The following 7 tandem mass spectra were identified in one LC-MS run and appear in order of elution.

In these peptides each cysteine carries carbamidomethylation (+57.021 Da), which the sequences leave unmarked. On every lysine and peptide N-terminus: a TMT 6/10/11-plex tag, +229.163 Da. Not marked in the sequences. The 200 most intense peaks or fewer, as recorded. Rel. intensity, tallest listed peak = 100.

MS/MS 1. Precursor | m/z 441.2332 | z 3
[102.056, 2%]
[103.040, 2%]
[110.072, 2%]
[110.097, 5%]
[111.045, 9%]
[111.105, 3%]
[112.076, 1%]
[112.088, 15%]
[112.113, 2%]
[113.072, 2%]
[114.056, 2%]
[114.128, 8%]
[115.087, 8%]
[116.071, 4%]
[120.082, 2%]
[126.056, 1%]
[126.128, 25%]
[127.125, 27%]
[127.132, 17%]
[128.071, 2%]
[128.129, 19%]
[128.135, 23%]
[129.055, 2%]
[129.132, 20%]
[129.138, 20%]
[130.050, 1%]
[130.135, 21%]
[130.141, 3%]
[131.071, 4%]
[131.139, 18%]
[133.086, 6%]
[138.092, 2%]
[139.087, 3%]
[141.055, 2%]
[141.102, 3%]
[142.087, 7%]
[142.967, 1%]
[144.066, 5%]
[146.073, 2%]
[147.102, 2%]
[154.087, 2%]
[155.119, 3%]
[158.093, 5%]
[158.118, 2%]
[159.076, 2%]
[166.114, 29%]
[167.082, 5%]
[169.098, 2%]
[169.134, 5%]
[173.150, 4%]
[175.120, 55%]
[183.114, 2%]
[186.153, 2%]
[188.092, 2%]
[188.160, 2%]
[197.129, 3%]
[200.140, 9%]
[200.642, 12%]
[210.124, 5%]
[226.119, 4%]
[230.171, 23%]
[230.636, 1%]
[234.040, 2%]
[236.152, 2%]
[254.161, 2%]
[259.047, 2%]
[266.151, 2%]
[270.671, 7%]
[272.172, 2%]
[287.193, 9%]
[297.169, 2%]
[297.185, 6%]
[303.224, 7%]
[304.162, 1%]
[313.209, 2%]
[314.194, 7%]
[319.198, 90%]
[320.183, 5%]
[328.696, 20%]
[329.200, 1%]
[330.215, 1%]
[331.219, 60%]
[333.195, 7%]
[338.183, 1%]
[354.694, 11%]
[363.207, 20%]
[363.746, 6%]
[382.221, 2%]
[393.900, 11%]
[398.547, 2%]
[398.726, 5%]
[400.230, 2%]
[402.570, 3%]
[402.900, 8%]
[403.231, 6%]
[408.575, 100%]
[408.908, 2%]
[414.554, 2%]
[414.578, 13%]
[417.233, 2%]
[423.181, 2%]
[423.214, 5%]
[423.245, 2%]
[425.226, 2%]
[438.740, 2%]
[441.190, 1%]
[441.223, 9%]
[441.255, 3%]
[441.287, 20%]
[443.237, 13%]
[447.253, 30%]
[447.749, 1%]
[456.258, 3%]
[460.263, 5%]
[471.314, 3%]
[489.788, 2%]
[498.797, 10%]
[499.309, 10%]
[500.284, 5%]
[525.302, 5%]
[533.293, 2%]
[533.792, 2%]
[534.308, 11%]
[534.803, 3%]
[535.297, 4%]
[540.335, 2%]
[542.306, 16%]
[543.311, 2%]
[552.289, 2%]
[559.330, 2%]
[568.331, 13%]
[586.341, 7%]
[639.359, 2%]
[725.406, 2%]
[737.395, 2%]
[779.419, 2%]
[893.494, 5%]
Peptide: TPAS[Phospho]PVERR
Estimated confidence: very strong, 99%
Modifications: phosphorylation on S4
Precursor mass error: +1.8 ppm
Backbone bonds with an ion: 7 of 8
Source protein: Rho GTPase-activating protein 33 (Arhgap33, Q80YF9)
Residues: 591-599
Precursor neutral mass: 1320.678 Da
Interpreted peaks:
102.06	immonium E
112.09	immonium R-17
126.13	reporter
127.13	reporter
127.13	reporter
128.13	reporter
128.14	reporter
129.13	reporter
129.14	reporter
130.14	reporter
130.14	reporter
131.14	reporter
141.10	int PA-28
158.09	y1-17
166.11	y2^2+
169.10	int PA
169.13	int PV-28
175.12	y1
197.13	int PV
230.17	whole tag
230.64	y3^2+
303.22	a1
313.21	y2-18
314.19	y2-17
320.18	y5-17^2+
328.70	y5^2+
329.20	y5^2+ isotope
331.22	b1
363.21	y6-98^2+
398.73	y7-98^2+
408.58	prec-98^3+
408.91	prec-98^3+ isotope
443.24	y3-17
447.25	y8-98^2+
460.26	y3
471.31	a3
499.31	b3
525.30	b8-98^2+
542.31	y4-17
543.31	y4-17 isotope
559.33	y4
568.33	b4-98
639.36	y5-17
725.41	y6-98
893.49	b7-98

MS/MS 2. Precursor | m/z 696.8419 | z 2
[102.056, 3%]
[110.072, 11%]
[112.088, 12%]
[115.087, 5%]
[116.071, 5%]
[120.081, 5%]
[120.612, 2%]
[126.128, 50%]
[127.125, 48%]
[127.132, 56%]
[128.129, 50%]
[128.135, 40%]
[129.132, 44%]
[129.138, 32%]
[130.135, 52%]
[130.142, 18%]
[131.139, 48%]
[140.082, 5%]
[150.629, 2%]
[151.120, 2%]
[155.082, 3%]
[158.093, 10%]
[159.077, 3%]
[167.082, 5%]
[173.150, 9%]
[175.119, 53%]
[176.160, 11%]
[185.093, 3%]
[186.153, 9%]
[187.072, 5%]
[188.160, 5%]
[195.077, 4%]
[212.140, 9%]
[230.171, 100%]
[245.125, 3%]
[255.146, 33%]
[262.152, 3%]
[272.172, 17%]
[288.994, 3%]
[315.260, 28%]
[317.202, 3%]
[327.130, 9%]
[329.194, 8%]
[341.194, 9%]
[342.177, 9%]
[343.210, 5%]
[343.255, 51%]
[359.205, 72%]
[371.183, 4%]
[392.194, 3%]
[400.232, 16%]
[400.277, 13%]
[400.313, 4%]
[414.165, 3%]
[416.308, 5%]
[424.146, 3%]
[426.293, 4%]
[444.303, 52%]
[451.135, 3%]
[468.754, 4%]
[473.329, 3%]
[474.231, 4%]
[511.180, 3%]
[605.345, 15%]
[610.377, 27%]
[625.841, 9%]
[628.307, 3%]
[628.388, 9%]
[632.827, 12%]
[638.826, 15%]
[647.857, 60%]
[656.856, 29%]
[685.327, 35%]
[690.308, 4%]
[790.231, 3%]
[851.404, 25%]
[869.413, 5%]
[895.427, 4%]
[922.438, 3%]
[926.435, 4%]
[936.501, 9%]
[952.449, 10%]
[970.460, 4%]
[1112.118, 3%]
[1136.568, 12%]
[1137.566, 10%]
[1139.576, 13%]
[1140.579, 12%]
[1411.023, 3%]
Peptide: LTPS[Phospho]PNDSPR
Estimated confidence: very strong, 98%
Modifications: phosphorylation on S4
Precursor mass error: +3.1 ppm
Backbone bonds with an ion: 7 of 9
Source protein: T-box brain protein 1 (Tbr1, Q64336)
Residues: 407-416
Precursor neutral mass: 1391.669 Da
Interpreted peaks:
112.09	immonium R-17
126.13	reporter
127.13	reporter
127.13	reporter
128.13	reporter
128.14	reporter
129.13	reporter
129.14	reporter
130.14	reporter
130.14	reporter
131.14	reporter
158.09	y1-17
167.08	int SP-18
175.12	y1
185.09	int SP
230.17	whole tag
255.15	y2-17
272.17	y2
315.26	a1
327.13	int PND
341.19	y3-18
342.18	y3-17
343.26	b1
359.21	y3
414.17	int PNDS
416.31	a2
426.29	b2-18
444.30	b2
474.23	y4
610.38	b4-98
647.86	prec-98^2+
685.33	y6
851.40	y8-98
936.50	b7-98
952.45	y9-98

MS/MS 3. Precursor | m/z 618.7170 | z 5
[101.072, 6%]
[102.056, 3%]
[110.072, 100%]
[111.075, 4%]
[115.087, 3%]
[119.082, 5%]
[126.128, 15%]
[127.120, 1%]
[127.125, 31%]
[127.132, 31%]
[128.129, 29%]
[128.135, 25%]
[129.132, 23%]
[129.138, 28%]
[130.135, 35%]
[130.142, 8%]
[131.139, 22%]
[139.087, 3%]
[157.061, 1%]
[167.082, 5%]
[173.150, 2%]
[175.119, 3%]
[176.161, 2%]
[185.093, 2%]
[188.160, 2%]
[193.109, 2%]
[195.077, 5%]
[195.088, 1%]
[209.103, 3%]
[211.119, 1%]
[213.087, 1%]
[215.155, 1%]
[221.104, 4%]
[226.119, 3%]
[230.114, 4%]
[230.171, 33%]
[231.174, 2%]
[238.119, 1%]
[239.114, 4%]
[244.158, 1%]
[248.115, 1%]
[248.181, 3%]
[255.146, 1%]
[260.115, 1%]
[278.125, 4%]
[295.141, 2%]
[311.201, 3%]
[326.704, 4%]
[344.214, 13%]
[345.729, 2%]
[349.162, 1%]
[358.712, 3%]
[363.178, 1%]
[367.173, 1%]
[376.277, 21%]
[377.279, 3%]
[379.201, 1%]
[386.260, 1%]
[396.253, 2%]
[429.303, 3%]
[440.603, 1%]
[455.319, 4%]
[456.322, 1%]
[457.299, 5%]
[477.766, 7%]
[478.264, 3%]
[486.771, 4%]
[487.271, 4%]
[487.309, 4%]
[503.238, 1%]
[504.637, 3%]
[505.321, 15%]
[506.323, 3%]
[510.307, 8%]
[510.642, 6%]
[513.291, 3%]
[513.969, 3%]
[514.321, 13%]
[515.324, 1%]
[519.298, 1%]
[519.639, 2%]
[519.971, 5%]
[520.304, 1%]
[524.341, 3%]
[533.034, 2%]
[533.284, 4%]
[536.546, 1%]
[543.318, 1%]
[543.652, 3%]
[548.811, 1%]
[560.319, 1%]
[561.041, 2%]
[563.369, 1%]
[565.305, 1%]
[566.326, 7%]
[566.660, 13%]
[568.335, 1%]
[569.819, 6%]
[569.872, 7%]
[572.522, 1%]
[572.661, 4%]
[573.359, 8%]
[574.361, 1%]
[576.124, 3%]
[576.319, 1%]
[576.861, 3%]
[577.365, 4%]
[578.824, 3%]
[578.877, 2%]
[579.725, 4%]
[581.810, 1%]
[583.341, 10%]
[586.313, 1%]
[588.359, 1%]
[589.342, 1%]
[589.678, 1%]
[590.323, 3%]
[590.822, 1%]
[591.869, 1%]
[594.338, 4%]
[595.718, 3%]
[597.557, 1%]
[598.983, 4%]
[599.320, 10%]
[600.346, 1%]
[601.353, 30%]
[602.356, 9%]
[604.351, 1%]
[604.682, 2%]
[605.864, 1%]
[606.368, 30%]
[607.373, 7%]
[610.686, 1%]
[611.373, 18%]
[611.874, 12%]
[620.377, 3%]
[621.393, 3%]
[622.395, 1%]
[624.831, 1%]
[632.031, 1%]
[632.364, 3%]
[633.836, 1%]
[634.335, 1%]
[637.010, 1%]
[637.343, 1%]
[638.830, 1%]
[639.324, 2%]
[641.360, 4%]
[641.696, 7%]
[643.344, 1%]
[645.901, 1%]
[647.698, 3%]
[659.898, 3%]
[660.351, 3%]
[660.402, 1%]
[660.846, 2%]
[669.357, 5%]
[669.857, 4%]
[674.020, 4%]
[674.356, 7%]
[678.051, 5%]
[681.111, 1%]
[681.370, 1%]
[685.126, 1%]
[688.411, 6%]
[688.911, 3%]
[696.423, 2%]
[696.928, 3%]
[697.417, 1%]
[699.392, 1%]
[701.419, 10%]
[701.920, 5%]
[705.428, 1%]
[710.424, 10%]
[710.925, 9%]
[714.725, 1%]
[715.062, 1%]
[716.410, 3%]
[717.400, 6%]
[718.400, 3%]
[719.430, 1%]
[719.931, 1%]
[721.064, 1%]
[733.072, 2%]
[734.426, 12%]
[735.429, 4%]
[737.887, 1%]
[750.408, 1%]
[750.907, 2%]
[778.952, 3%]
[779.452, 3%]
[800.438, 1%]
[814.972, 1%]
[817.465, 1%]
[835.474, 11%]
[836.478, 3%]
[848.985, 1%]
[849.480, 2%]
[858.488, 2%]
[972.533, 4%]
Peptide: NLGSPPKS[Phospho]PTHAS[Phospho]PQHTQTEK
Estimated confidence: strong, 95%
Modifications: phosphorylation on S8 and phosphorylation on S13
Precursor mass error: +4.3 ppm
Backbone bonds with an ion: 11 of 20
Source protein: Bridge-like lipid transfer protein family member 3B (Bltp3b, A2RSJ4)
Residues: 411-431
Precursor neutral mass: 3088.549 Da
Interpreted peaks:
101.07	immonium Q
102.06	immonium E
110.07	immonium H
111.08	immonium H isotope
126.13	reporter
127.12	reporter
127.13	reporter
127.13	reporter
128.13	reporter
128.14	reporter
129.13	reporter
129.14	reporter
130.14	reporter
130.14	reporter
131.14	reporter
167.08	int SP-18
185.09	int SP
209.10	int HA
211.12	int TH-28
221.10	int TH-18
226.12	int PQ
230.11	int TQ
230.17	whole tag
231.17	whole tag isotope
239.11	int TH
244.16	y2-18^2+
344.21	b1
349.16	int QHT-18
358.71	y4-18^2+
363.18	int PQH
367.17	int QHT
376.28	y1
377.28	y1 isotope
429.30	a2
455.32	int PK
456.32	int PK isotope
457.30	b2
477.77	y6-18^2+
478.26	y6-18^2+ isotope
486.77	y6^2+
487.27	y6^2+ isotope
487.31	y2-18
505.32	y2
506.32	y2 isotope
514.32	b3
515.32	b3 isotope
573.36	a4
574.36	a4 isotope
576.86	b7^2+
577.37	b7^2+ isotope
583.34	b4-18
588.36	y3-18
589.34	y3-17
590.32	y8-18^2+
590.82	y8-18^2+ isotope
601.35	b4
602.36	b4 isotope
606.37	y3
607.37	y3 isotope
611.37	b8-98^2+
611.87	b8-98^2+ isotope
633.84	y9-98^2+
634.34	y9-98^2+ isotope
659.90	b9-98^2+
660.40	b9-98^2+ isotope
669.36	y10-98^2+
669.86	y10-98^2+ isotope
710.42	b10-98^2+
710.93	b10-98^2+ isotope
716.41	y4-18
717.40	y4-17
718.40	y4-17 isotope
734.43	y4
735.43	y4 isotope
737.89	y11-98^2+
750.41	b10-18^2+
778.95	b11-98^2+
779.45	b11-98^2+ isotope
817.47	y5-18
835.47	y5
836.48	y5 isotope
972.53	y6

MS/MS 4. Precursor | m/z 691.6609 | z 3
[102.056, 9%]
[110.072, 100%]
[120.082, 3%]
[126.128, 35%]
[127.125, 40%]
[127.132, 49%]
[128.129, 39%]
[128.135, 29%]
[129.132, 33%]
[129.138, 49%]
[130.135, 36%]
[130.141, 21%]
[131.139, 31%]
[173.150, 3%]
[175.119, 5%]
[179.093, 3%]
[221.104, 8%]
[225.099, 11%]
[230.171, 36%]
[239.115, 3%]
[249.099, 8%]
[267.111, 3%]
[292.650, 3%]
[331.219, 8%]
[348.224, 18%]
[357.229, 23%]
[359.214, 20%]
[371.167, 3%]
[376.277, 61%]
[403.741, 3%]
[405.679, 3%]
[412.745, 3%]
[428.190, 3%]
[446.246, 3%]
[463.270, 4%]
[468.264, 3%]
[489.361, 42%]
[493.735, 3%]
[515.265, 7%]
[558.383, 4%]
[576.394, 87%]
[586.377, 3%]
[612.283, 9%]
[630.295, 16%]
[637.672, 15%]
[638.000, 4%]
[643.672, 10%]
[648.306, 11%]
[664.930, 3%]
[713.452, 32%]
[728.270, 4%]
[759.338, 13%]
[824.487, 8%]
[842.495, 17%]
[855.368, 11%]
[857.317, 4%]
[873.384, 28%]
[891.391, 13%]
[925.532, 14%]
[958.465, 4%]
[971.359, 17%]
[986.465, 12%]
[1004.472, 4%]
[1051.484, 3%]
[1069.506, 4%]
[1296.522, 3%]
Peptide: ESS[Phospho]DENLM[Oxidation]EHSLK
Estimated confidence: strong, 95%
Modifications: phosphorylation on S3 and oxidation on M8
Precursor mass error: +3.4 ppm
Backbone bonds with an ion: 10 of 12
Source protein: Bone morphogenetic protein receptor type-2 (Bmpr2, O35607)
Residues: 679-691
Precursor neutral mass: 2071.961 Da
Interpreted peaks:
102.06	immonium E
110.07	immonium H
126.13	reporter
127.13	reporter
127.13	reporter
128.13	reporter
128.14	reporter
129.13	reporter
129.14	reporter
130.14	reporter
130.14	reporter
131.14	reporter
225.10	int HS
230.17	whole tag
239.12	int EH-28
249.10	int EH-18
267.11	int EH
331.22	a1
348.22	y4-18^2+
357.23	y4^2+
359.21	b1
376.28	y1
412.75	y5-18^2+
446.25	b2
489.36	y2
515.27	b3-98
558.38	y3-18
576.39	y3
630.30	b4-98
713.45	y4
728.27	b4
759.34	b5-98
824.49	y5-18
842.50	y5
857.32	b5
873.38	b6-98
925.53	y6-64
971.36	b6
986.47	b7-98
1296.52	b9-64

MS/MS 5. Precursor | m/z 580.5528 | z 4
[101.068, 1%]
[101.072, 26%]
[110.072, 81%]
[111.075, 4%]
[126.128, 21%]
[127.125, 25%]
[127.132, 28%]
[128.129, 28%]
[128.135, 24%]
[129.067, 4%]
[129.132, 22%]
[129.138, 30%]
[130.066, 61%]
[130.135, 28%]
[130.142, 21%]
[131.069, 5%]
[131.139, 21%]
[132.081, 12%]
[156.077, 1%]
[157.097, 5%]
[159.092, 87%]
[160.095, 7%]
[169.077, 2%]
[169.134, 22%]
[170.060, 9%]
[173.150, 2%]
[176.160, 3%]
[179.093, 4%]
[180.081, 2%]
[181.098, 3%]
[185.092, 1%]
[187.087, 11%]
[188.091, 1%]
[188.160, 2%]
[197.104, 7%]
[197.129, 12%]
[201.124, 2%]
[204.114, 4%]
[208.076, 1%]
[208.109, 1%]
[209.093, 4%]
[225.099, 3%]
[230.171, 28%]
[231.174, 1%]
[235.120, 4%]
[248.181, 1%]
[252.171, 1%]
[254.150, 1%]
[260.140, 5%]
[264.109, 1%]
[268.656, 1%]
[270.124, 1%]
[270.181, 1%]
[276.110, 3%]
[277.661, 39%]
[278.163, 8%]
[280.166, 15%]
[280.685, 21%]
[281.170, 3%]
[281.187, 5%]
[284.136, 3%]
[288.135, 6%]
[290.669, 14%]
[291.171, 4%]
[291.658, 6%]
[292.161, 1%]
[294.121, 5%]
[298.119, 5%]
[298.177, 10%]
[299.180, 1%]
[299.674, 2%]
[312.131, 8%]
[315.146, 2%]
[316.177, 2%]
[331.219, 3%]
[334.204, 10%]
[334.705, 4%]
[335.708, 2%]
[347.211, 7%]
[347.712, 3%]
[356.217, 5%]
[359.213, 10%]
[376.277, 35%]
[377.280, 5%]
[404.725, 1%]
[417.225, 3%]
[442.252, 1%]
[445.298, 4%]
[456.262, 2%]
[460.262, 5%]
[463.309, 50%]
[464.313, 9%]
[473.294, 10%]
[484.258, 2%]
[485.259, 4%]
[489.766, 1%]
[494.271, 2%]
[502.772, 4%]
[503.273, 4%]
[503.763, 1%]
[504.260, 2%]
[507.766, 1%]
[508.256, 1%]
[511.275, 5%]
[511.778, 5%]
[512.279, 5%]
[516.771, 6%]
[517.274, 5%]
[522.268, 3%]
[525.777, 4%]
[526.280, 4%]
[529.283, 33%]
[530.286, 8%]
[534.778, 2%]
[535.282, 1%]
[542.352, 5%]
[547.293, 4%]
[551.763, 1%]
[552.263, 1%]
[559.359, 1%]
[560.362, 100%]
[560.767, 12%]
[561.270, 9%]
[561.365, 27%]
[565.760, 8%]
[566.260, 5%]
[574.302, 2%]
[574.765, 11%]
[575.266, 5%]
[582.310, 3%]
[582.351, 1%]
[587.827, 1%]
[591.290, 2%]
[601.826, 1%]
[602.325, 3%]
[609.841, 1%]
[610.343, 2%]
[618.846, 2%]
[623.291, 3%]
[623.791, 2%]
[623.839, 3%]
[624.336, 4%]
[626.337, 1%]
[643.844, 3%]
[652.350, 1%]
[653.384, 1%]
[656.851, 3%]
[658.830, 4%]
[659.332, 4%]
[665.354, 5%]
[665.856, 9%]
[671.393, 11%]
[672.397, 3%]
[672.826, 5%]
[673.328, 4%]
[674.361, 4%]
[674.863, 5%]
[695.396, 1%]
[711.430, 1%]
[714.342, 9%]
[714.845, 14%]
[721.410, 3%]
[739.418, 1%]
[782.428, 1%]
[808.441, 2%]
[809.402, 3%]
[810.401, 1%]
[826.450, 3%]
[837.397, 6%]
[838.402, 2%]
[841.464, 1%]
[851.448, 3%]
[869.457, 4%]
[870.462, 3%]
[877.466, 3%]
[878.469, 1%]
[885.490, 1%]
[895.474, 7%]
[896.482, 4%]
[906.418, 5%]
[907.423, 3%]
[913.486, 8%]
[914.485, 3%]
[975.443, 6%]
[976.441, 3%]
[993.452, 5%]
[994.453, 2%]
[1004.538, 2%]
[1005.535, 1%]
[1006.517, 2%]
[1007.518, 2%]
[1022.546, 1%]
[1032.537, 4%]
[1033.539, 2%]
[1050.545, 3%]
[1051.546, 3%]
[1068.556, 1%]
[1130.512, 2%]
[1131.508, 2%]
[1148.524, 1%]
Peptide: ETS[Phospho]PISSHPVTWQPSK
Estimated confidence: strong, 95%
Modifications: phosphorylation on S3
Precursor mass error: +4.6 ppm
Backbone bonds with an ion: 9 of 15
Source protein: Regulating synaptic membrane exocytosis protein 1 (Rims1, Q99NE5)
Residues: 411-426
Precursor neutral mass: 2318.182 Da
Interpreted peaks:
101.07	immonium Q
110.07	immonium H
111.08	immonium H isotope
126.13	reporter
127.13	reporter
127.13	reporter
128.13	reporter
128.14	reporter
129.13	reporter
129.14	reporter
130.14	reporter
130.14	reporter
131.14	reporter
157.10	int PS-28
159.09	immonium W
160.10	immonium W isotope
169.13	int PV-28
185.09	int PS
197.10	int SH-28
197.13	int PV
201.12	int IS
225.10	int SH
230.17	whole tag
231.17	whole tag isotope
235.12	int HP
260.14	int TW-28
270.12	int TW-18
280.17	int PIS-18
280.69	y3^2+
281.17	int PIS-18 isotope
281.19	y3^2+ isotope
288.14	int TW
294.12	int SSH-18
298.18	int PIS
299.18	int PIS isotope
312.13	int SSH
315.15	int WQ
331.22	a1
359.21	b1
376.28	y1
377.28	y1 isotope
442.25	b2-18
445.30	y2-18
460.26	b2
463.31	y2
464.31	y2 isotope
484.26	int PVTW
522.27	int PISSH
525.78	b8-98^2+
526.28	b8-98^2+ isotope
529.28	b3-98
530.29	b3-98 isotope
542.35	y3-18
560.36	y3
561.37	y3 isotope
565.76	b8-18^2+
566.26	b8-18^2+ isotope
574.30	b9-98^2+
574.77	b8^2+
575.27	b8^2+ isotope
623.29	b9^2+
623.79	b9^2+ isotope
623.84	b10-98^2+
624.34	b10-98^2+ isotope
626.34	b4-98
671.39	y4-17
672.40	y4-17 isotope
672.83	b10^2+
673.33	b10^2+ isotope
674.36	b11-98^2+
674.86	b11-98^2+ isotope
714.34	b11-18^2+
714.85	b11-18^2+ isotope
739.42	b5-98
809.40	a5
810.40	a5 isotope
826.45	b6-98
837.40	b5
838.40	b5 isotope
906.42	b6-18
907.42	b6-18 isotope
913.49	b7-98
914.49	b7-98 isotope
993.45	b7-18
994.45	b7-18 isotope
1050.55	b8-98
1051.55	b8-98 isotope
1130.51	b8-18
1131.51	b8-18 isotope
1148.52	b8

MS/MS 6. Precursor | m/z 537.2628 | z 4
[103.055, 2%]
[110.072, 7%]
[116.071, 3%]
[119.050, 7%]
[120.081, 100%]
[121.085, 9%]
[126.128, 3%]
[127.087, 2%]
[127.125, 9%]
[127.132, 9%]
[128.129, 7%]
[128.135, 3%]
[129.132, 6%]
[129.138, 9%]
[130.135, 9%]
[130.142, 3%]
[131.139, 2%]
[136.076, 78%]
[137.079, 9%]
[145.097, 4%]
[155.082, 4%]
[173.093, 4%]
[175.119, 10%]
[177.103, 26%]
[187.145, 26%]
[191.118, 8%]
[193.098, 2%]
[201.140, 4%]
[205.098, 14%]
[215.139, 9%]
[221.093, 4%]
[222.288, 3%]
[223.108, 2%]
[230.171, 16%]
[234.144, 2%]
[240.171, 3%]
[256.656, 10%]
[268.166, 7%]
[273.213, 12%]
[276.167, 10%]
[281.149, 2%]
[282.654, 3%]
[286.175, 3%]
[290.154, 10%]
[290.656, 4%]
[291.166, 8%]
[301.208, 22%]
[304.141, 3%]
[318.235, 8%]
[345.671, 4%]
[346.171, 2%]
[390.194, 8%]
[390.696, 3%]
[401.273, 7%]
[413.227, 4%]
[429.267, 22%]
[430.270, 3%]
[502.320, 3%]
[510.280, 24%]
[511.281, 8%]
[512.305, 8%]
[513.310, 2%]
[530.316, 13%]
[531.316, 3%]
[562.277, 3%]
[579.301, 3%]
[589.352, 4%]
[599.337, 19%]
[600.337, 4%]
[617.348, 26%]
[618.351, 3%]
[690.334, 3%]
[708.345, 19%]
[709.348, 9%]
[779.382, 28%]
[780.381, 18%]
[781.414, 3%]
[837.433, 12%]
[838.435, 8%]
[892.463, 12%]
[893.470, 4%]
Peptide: AQTSYGFATLAES[Phospho]PHTR
Estimated confidence: very strong, 99%
Modifications: phosphorylation on S13
Precursor mass error: +5.9 ppm
Backbone bonds with an ion: 9 of 16
Source protein: C2 calcium-dependent domain-containing protein 4C (C2cd4c, Q5HZI2)
Residues: 141-157
Precursor neutral mass: 2145.022 Da
Interpreted peaks:
110.07	immonium H
120.08	immonium F
121.09	immonium F isotope
126.13	reporter
127.13	reporter
127.13	reporter
128.13	reporter
128.14	reporter
129.13	reporter
129.14	reporter
130.14	reporter
130.14	reporter
131.14	reporter
136.08	immonium Y
137.08	immonium Y isotope
145.10	int AT-28
155.08	int AT-18
173.09	int AT
175.12	y1
177.10	int GF-28
187.15	int TL-28
193.10	int YG-28
205.10	int GF
215.14	int TL
221.09	int YG
230.17	whole tag
268.17	int ATL-18
273.21	a1
276.17	y2
286.18	int ATL
290.15	y5-98^2+
290.66	y5-98^2+ isotope
301.21	b1
390.19	y7-98^2+
390.70	y7-98^2+ isotope
401.27	a2
413.23	y3
429.27	b2
430.27	b2 isotope
502.32	a3
510.28	y4
511.28	y4 isotope
512.31	b3-18
513.31	b3-18 isotope
530.32	b3
531.32	b3 isotope
579.30	y5-98
589.35	a4
599.34	b4-18
600.34	b4-18 isotope
617.35	b4
618.35	b4 isotope
708.35	y6-98
709.35	y6-98 isotope
779.38	y7-98
780.38	y7-98 isotope
837.43	b6
838.44	b6 isotope
892.46	y8-98
893.47	y8-98 isotope

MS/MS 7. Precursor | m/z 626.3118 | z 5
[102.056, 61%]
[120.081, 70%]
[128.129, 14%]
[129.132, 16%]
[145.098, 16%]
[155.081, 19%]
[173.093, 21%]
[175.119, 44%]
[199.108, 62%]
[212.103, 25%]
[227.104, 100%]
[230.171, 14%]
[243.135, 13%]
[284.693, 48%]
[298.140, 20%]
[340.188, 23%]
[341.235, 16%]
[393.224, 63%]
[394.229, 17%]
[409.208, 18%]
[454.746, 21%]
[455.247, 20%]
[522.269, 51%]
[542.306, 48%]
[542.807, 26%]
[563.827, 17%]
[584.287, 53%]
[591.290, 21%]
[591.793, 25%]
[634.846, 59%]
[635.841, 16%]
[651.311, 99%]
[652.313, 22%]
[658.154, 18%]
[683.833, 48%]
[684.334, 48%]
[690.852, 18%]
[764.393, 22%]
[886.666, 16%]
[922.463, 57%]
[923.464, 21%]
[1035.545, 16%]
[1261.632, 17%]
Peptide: RLS[Phospho]LESEGANEGATAAPELSALEEAFR
Estimated confidence: very strong, 99%
Modifications: phosphorylation on S3
Precursor mass error: +4.9 ppm
Backbone bonds with an ion: 11 of 26
Source protein: Tubulin polymerization-promoting protein (Tppp, Q7TQD2)
Residues: 29-55
Precursor neutral mass: 3126.523 Da
Interpreted peaks:
102.06	immonium E
120.08	immonium F
128.13	reporter
129.13	reporter
145.10	int AT-28
155.08	int AT-18
173.09	int AT
175.12	y1
199.11	int PE-28
227.10	int PE
230.17	whole tag
243.14	int LE
284.69	b3-98^2+
298.14	int APE
340.19	int PEL
341.24	b4-98^2+
393.22	y3
394.23	y3 isotope
454.75	b5^2+
455.25	b5^2+ isotope
522.27	y4
542.31	b8-98^2+
542.81	b8-98^2+ isotope
591.29	b8^2+
591.79	b8^2+ isotope
634.85	b10-98^2+
651.31	y5
652.31	y5 isotope
683.83	b10^2+
684.33	b10^2+ isotope
764.39	y6
922.46	y8
923.46	y8 isotope
1035.55	y9
1261.63	y11

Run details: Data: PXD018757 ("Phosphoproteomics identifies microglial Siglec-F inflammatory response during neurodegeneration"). The sample was obtained from Mus musculus. Urea lysis, trypsin digestion, TMT 6/10-plex labelling, pTyr IP plus IMAC, pSer/pThr motif IP, high-pH fractionation, Fe-NTA; nanoLC-MS/MS on Q Exactive Plus/HF-X Orbitrap, HCD. Conditions of this sample: method: TMT labelled, phosphopeptide enrichment, LC-MS/MS. Peptides were generated by digestion with trypsin. The experiment used HCD for fragmentation.